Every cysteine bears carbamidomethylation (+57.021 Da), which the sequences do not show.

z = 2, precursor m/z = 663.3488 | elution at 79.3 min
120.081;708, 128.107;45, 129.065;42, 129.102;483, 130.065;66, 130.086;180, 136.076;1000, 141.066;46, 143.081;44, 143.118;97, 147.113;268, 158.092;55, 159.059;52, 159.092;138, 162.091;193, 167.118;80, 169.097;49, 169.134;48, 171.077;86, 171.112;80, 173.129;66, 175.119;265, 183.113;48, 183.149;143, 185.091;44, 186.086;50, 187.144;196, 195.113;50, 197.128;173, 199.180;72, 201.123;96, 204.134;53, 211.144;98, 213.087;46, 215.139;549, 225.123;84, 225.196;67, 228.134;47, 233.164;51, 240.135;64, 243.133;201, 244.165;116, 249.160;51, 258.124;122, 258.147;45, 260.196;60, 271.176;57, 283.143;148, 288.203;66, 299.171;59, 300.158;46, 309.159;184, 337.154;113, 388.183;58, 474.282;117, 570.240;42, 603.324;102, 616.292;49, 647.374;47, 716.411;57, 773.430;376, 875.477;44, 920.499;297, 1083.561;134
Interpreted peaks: 175.119: y1 +R | 288.203: y2 +I | 474.282: y3 +W | 603.324: y4 +E | 716.411: y5 +L | 773.430: y6 +G | 920.499: y7 +F | 1083.561: y8 +Y | 243.133: b2 +EL | 158.092: y1-NH3 | 271.176: y2-NH3 | 225.123: b2-H2O | 388.183: b3-H2O | 215.139: a2 | 143.118: internal GL-CO | 171.112: internal GL | 120.081: Imm-F | 136.076: Imm-Y | 159.092: Imm-W
Suggested sequence: ELYFGLEWIR
Match confidence: 99%
Formula: C65H92N14O16; Monoisotopic mass: 1324.6816 Da; Intensity explained: 52%; Protein: Uncharacterized protein (TDE_1533, Q73MH5); Location: 325-334; Neutral mass: 1324.683 Da

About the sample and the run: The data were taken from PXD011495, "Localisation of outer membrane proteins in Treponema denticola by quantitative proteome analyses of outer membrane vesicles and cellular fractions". Biological source: Treponema denticola ATCC 35405. The sample: strain: ATCC 35405. The protease used was trypsin. Acquisition was done on Q Exactive.